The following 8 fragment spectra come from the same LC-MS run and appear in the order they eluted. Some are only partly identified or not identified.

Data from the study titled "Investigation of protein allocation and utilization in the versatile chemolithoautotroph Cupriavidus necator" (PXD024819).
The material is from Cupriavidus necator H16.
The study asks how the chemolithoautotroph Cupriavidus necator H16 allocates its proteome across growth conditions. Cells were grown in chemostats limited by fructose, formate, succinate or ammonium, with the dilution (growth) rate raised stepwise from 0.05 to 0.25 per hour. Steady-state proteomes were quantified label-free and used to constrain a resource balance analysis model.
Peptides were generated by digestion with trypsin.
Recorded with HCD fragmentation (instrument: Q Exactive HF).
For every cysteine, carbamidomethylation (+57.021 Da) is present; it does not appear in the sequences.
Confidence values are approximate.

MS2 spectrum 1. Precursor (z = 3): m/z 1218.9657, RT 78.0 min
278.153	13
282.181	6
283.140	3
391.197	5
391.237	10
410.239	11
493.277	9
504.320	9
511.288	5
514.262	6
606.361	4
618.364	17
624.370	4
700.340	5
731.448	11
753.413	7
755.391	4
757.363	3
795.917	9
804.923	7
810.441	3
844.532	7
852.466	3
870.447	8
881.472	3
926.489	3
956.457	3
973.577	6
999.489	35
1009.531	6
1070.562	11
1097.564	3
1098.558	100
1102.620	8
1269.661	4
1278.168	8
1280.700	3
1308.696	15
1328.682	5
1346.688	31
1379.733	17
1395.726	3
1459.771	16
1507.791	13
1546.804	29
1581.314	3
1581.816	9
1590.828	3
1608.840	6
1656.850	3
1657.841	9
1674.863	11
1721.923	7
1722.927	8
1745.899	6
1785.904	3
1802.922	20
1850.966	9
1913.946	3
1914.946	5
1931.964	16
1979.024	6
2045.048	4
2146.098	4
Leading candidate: LREDWGLEVPLAQTIEGAQSIEDEELLNLIMK via the M+2 peak
Probability: 0.99
Elemental formula: C161H262N40O54S | Monoisotopic mass: 3651.8706 Da | Measured neutral mass: 3653.875 Da (M+2 peak)
Peaks accounted for:
mz,ion
278.153,y_2+
282.181,internal-PLA
391.237,y_3+
410.239,internal-PLAQ
504.320,y_4+
511.288,internal-PLAQT
514.262,b_4+
618.364,y_5+
624.370,internal-PLAQTI
700.340,b_5+
731.448,y_6+
757.363,b_6+
795.917,b_14-H2O++
804.923,b_14++
844.532,y_7+
852.466,b_15-H2O++
870.447,b_7+
973.577,y_8+
999.489,b_8+
1070.562,a_9+
1097.564,b_20++
1098.558,b_9+
1102.620,y_9+
1269.661,y_23-NH3++
1278.168,y_23++
1280.700,a_11+
1308.696,b_11+
1328.682,y_11-H2O+
1346.688,y_11+
1379.733,b_12+
1459.771,y_12+
1507.791,b_13+
1546.804,y_13+
1590.828,b_14-H2O+
1608.840,b_14+
1656.850,y_14-H2O+
1657.841,y_14-NH3+
1674.863,y_14+
1721.923,b_15+
1722.927,b_15+ isotope
1745.899,y_15+
1785.904,y_16-NH3+
1802.922,y_16+
1850.966,b_16+
1913.946,y_17-H2O+
1914.946,y_17-NH3+
1931.964,y_17+
1979.024,b_18+
2045.048,y_18+
2146.098,y_19+

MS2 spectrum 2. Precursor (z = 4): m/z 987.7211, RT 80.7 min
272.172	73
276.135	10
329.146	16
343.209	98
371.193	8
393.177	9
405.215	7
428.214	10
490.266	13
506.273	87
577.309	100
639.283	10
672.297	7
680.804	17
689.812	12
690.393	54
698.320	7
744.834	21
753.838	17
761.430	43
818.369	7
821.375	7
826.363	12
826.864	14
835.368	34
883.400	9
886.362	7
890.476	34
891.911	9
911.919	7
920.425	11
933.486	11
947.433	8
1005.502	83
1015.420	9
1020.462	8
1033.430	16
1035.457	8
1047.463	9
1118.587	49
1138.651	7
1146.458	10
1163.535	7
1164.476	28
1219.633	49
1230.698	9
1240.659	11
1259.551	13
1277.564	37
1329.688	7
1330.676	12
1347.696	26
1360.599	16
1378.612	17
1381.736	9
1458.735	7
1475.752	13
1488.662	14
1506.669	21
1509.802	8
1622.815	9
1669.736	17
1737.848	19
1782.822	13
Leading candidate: ENLDYHNFMLTQYLGAEAVDFQQTLDEALAYAPR via the M+1 peak
Probability: 0.99
Elemental formula: C177H260N44O57S | Monoisotopic mass: 3945.8520 Da | Measured neutral mass: 3946.855 Da (M+1 peak)
Peaks accounted for:
mz,ion
272.172,y_2+
276.135,internal-FQ
329.146,internal-GAEA
343.209,y_3+
371.193,internal-LGAE
393.177,internal-TQY
405.215,internal-QYL
506.273,y_4+
577.309,y_5+
639.283,b_10++
680.804,b_11-H2O++
689.812,b_11++
690.393,y_6+
744.834,b_12-H2O++
753.838,b_12++
761.430,y_7+
826.363,b_13-H2O++
826.864,b_13-NH3++
835.368,b_13++
883.400,b_14-NH3++
886.362,b_7+
890.476,y_8+
891.911,b_14++
920.425,b_15++
947.433,b_16-NH3++
1005.502,y_9+
1015.420,b_8-H2O+
1020.462,b_17++
1033.430,b_8+
1047.463,b_18-NH3++
1118.587,y_10+
1146.458,b_9-H2O+
1164.476,b_9+
1219.633,y_11+
1259.551,b_10-H2O+
1277.564,b_10+
1329.688,y_12-H2O+
1330.676,y_12-NH3+
1347.696,y_12+
1360.599,b_11-H2O+
1378.612,b_11+
1458.735,y_13-NH3+
1475.752,y_13+
1488.662,b_12-H2O+
1506.669,b_12+
1622.815,y_14+
1669.736,b_13+
1737.848,y_15+
1782.822,b_14+

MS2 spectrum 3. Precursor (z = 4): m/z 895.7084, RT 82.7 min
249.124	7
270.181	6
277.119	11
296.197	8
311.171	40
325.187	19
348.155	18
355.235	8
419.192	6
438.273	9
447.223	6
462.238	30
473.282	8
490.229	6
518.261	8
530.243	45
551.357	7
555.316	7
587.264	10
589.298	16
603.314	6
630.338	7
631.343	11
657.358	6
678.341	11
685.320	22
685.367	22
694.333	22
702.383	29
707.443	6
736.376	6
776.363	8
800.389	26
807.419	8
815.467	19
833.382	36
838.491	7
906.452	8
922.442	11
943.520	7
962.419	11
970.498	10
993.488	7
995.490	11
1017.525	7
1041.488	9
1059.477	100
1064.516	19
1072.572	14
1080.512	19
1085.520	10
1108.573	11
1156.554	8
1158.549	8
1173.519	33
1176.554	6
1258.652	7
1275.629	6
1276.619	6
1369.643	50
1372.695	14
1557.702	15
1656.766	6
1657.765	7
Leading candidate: FEAVAALIQEWNPVQLIVGMPVNPEGGEQPSMK via the M+1 peak
Probability: 0.99
Elemental formula: C161H252N40O48S2 | Monoisotopic mass: 3577.7949 Da | Measured neutral mass: 3578.804 Da (M+1 peak)
Peaks accounted for:
mz,ion
249.124,a_2+
270.181,internal-IVG
277.119,b_2+
311.171,internal-NPV
325.187,internal-PVQ
348.155,b_3+
355.235,internal-LIQ
438.273,internal-PVQL
447.223,b_4+
462.238,y_4+
518.261,b_5+
530.243,y_10++
551.357,internal-PVQLI
587.264,y_11++
589.298,b_6+
685.320,y_13++
702.383,b_7+
776.363,y_7+
815.467,b_8+
833.382,y_8+
943.520,b_9+
962.419,y_9+
1059.477,y_10+
1072.572,b_10+
1173.519,y_11+
1258.652,b_11+
1369.643,y_13+
1372.695,b_12+
1557.702,y_15+
1656.766,y_16+
1657.765,y_16+ isotope

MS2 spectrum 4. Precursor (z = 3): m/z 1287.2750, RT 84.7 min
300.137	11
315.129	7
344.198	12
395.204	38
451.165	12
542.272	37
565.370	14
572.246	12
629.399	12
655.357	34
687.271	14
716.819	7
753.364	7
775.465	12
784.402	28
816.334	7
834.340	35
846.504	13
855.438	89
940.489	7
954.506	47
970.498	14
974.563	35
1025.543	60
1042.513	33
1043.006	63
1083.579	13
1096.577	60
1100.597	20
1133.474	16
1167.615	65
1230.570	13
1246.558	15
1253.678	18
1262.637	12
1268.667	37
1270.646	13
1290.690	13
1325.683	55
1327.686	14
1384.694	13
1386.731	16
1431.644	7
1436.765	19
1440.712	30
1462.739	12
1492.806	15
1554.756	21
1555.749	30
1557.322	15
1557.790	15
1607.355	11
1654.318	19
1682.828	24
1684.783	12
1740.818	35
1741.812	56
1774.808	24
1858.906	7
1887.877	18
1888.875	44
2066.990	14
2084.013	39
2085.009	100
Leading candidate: AWDQADFPAMLNAATGLPVFGEN(deam)DGTAAAVAELFYGR via the M+2 peak
Probability: 0.75
Lower-ranked matches: AWDQADFPAMLN(deam)AATGLPVFGENDGTAAAVAELFYGR via the M+2 peak, 0.15
Measured neutral mass: 3858.803 Da (M+2 peak)
Peaks accounted for, taking the likeliest candidate:
mz,ion
300.137,internal-PAM
315.129,internal-DQA
344.198,internal-PVF
395.204,y_3+
542.272,y_4+
572.246,b_5+
655.357,y_5+
687.271,b_6+
784.402,y_6+
816.334,b_7-H2O+
834.340,b_7+
855.438,y_7+
954.506,y_8+
1025.543,y_9+
1043.006,y_20++
1096.577,y_10+
1133.474,b_10+
1167.615,y_11+
1246.558,b_11+
1268.667,y_12+
1325.683,y_13+
1431.644,b_13+
1440.712,y_14+
1555.749,y_15+
1684.783,y_16+
1741.812,y_17+
1888.875,y_18+
2066.990,y_20-H2O+
2085.009,y_20+

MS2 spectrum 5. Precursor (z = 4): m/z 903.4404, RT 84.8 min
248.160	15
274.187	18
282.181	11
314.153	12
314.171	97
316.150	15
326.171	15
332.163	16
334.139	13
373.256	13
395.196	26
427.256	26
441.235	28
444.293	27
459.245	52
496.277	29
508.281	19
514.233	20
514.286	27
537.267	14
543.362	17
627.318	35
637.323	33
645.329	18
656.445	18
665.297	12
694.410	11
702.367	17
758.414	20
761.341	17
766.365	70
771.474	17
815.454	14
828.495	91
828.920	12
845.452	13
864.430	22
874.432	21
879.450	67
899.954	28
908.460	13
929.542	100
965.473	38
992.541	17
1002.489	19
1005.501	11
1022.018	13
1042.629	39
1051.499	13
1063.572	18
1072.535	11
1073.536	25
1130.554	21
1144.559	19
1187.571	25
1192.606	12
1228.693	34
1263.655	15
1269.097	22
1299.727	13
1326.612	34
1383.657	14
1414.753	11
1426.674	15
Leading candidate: DVVLSMISLDYDDTLMAAAGHQAEAILEEIM(ox)TK via the M+1 peak
Probability: 0.99
Elemental formula: C155H253N37O55S3 | Monoisotopic mass: 3608.7300 Da | Measured neutral mass: 3609.732 Da (M+1 peak)
Peaks accounted for:
mz,ion
248.160,y_2+
314.153,internal-LSM-H2O
314.171,b_3+
316.150,internal-SLD
332.163,internal-LSM
395.196,y_3+
427.256,b_4+
496.277,b_5-H2O+
508.281,y_4+
514.286,b_5+
627.318,b_6-H2O+
637.323,y_5+
645.329,b_6+
702.367,y_6-CH4SO+
758.414,b_7+
766.365,y_6+
815.454,y_7-CH4SO+
828.920,y_15++
845.452,b_8+
864.430,y_16++
874.432,y_32++++
879.450,y_7+
899.954,y_17++
965.473,y_18++
992.541,y_8+
1022.018,y_19++
1063.572,y_9+
1072.535,y_20++
1187.571,y_22++
1192.606,y_10+
1263.655,y_11+
1269.097,y_23++
1326.612,y_24++
1426.674,y_26++

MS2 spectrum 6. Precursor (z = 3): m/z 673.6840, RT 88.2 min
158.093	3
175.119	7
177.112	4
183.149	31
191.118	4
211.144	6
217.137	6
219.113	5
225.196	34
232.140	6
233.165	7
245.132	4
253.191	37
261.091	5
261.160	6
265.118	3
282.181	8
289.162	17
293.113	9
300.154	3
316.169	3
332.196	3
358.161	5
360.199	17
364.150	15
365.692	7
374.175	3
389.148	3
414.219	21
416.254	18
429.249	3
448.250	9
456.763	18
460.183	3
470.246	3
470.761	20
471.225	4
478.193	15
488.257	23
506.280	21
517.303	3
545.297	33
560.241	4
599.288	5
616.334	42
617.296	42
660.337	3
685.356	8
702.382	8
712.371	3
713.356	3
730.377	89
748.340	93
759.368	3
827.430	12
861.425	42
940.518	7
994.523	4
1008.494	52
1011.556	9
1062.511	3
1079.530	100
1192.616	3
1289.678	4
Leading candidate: (+26)-LLYEANPIAFLMEQAGGR
Probability: 0.85
Monoisotopic mass: 2018.0295 Da | Measured neutral mass: 2018.030 Da
Peaks accounted for:
mz,ion
158.093,y_1-NH3+
175.119,y_1+
183.149,internal-PI-CO
191.118,internal-AF-CO
211.144,internal-PI
217.137,internal-LM-CO
219.113,internal-AF
225.196,a_2+
232.140,y_2+
233.165,internal-FL-CO
245.132,internal-LM
253.191,b_2+
261.091,internal-ME
261.160,internal-FL
265.118,internal-YE-CO
282.181,internal-PIA
289.162,y_3+
293.113,internal-YE
332.196,internal-IAF
360.199,y_4+
364.150,internal-YEA
374.175,internal-LME
389.148,internal-MEQ
416.254,b_3+
429.249,internal-PIAF
460.183,internal-MEQA
478.193,internal-YEAN
488.257,y_5+
517.303,a_4+
545.297,b_4+
599.288,y_6-H2O+
616.334,b_5+
617.296,y_6+
702.382,a_6+
712.371,b_6-H2O+
713.356,b_6-NH3+
730.377,b_6+
748.340,y_7+
827.430,b_7+
861.425,y_8+
940.518,b_8+
994.523,b_9-NH3+
1008.494,y_9+
1011.556,b_9+
1062.511,y_10-NH3+
1079.530,y_10+
1192.616,y_11+
1289.678,y_12+

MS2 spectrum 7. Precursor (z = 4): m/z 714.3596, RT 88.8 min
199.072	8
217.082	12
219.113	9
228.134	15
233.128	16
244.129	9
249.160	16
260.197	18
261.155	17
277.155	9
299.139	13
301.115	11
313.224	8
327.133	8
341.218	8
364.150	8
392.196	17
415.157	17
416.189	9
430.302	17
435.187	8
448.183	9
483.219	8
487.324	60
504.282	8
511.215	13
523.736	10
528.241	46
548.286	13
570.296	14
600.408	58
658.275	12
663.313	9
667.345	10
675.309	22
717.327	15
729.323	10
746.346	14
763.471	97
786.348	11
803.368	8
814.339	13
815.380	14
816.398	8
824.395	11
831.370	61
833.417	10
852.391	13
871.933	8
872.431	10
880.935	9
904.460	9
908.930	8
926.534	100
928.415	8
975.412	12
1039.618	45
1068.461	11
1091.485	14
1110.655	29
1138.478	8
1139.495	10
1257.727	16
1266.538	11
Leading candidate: DGQNLFAGN(deam)GYAGLSEFALYYIGGIIK via the M+2 peak
Probability: 0.90
Elemental formula: C133H194N30O40 | Monoisotopic mass: 2851.4069 Da | Measured neutral mass: 2853.409 Da (M+2 peak)
Peaks accounted for:
mz,ion
199.072,internal-SE-H2O
217.082,internal-SE
219.113,internal-FA
228.134,internal-NL
249.160,internal-LY-CO
260.197,y_2+
277.155,internal-LY
299.139,internal-YY-CO
301.115,b_3+
327.133,internal-YY
341.218,internal-IGGI
364.150,internal-SEF
415.157,b_4+
430.302,y_4+
435.187,internal-SEFA
487.324,y_5+
511.215,b_5-NH3+
528.241,b_5+
600.408,y_6+
675.309,b_6+
729.323,b_7-NH3+
746.346,b_7+
763.471,y_7+
786.348,b_8-NH3+
803.368,b_8+
926.534,y_8+
975.412,b_10+
1039.618,y_9+
1110.655,y_10+
1138.478,b_11+
1257.727,y_11+
1266.538,b_13+

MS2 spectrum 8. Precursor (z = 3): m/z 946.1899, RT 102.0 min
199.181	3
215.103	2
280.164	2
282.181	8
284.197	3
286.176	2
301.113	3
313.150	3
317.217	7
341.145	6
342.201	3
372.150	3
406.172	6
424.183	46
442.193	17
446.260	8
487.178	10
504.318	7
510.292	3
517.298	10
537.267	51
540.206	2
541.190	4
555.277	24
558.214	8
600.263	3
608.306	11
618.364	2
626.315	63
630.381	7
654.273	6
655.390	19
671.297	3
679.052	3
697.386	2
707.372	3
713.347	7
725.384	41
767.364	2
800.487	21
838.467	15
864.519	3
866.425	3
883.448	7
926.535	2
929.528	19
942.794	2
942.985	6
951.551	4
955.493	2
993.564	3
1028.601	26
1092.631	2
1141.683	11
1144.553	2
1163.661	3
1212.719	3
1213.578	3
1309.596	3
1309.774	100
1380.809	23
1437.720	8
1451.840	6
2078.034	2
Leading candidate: QGTATLAVLIDADNAAPAIVEGLLAEVAK via the M+2 peak
Probability: 0.80
Lower-ranked matches: Q(deam)GTATLAVLIDADNAAPAIVEGLLAEVAK via the M+1 peak, 0.10
Deamidation and a 13C precursor both add about 1 Da.
Measured neutral mass: 2835.548 Da (M+2 peak)
Peaks accounted for, taking the likeliest candidate:
mz,ion
282.181,internal-PAI
284.197,internal-LAV
286.176,internal-ATL
301.113,internal-ADN
317.217,y_3+
341.145,b_4-NH3+
342.201,internal-LID
372.150,internal-ADNA
442.193,b_5-NH3+
446.260,y_4+
510.292,internal-PAIVE
517.298,y_5+
555.277,b_6-NH3+
626.315,b_7-NH3+
630.381,y_6+
655.390,y_13++
725.384,b_8-NH3+
800.487,y_8+
838.467,b_9-NH3+
929.528,y_9+
951.551,b_10-NH3+
1028.601,y_10+
1141.683,y_11+
1212.719,y_12+
1309.774,y_13+
1380.809,y_14+
1437.720,b_15-NH3+
1451.840,y_15+